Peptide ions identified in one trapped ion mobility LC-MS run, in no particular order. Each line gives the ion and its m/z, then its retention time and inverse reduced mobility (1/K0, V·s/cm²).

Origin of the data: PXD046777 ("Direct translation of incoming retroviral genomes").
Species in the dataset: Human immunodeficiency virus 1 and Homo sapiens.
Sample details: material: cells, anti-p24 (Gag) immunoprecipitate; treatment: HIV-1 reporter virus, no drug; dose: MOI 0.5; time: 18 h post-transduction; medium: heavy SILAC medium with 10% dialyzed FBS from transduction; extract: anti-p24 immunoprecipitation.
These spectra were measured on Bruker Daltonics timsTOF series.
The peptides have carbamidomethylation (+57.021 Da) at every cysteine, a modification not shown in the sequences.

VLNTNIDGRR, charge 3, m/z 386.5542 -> 1/K0 0.708, RT 6.6 min
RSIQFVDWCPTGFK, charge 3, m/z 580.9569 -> 1/K0 0.797, RT 27.0 min
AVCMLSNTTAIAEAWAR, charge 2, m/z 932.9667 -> 1/K0 1.165, RT 32.4 min